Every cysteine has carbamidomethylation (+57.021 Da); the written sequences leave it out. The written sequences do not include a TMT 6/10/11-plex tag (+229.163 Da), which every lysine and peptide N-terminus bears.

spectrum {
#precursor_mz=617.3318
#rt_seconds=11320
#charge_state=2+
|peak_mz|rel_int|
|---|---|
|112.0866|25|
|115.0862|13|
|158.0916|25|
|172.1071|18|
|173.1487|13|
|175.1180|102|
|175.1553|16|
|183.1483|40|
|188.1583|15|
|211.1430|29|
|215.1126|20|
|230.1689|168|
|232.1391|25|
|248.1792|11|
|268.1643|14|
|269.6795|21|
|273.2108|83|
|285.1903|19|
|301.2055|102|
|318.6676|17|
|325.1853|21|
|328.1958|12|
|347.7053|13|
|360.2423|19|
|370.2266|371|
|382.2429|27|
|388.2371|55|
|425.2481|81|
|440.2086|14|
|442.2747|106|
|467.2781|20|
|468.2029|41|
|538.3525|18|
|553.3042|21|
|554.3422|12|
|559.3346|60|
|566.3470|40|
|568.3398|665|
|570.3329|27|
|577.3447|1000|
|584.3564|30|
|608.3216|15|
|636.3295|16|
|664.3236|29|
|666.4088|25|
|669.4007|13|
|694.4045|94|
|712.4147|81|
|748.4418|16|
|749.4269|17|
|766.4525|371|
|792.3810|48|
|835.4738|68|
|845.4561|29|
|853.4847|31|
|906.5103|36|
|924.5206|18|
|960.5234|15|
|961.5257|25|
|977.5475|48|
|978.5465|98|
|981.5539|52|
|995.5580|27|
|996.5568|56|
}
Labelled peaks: 112.09 -> imm. R-NH3, 158.09 -> y(1)-NH3, 175.12 -> y(1), 183.15 -> internal PL-CO, 211.14 -> internal PL, 215.11 -> y(2)-NH3, 230.17 -> whole tag, 232.14 -> y(2), 268.16 -> internal PLG, 273.21 -> a(1), 301.21 -> b(1), 325.19 -> internal PVQ, 328.20 -> y(3)-NH3, 370.23 -> b(2)-H3PO4, 425.25 -> y(4)-NH3, 440.21 -> a(2), 442.27 -> y(4), 467.28 -> b(3)-H3PO4, 468.20 -> b(2), 553.30 -> y(5)-NH3, 566.35 -> b(4)-H3PO4, 568.34 -> parent-H3PO4 2+, 570.33 -> y(5), 608.32 -> parent-H2O 2+, 636.33 -> a(4), 664.32 -> b(4), 669.40 -> y(6), 694.40 -> b(5)-H3PO4, 749.43 -> y(7)-NH3, 766.45 -> y(7), 792.38 -> b(5), 835.47 -> y(8)-H3PO4
Peptide matches:
#1 AS(ph)PVQPLGR (secure, 99%)
Precursor mass error: +0.7 ppm; Share of listed intensity explained: 58%; Backbone bonds with an ion: 7 of 8; Protein match: Cilia- and flagella-associated protein 74 (CFAP74, D4P3R7); Residues: 1253-1261; Protein's organism: Chlamydomonas reinhardtii; Precursor neutral mass: 1232.649 Da; Order not shown by the fragments: P6-L7

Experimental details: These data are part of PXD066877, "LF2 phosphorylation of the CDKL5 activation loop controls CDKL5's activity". This sample is of Chlamydomonas reinhardtii origin. Experimental condition: method: TMT 6-plex, Q Exactive Plus. Protease: trypsin. MS2 fragmentation method: HCD.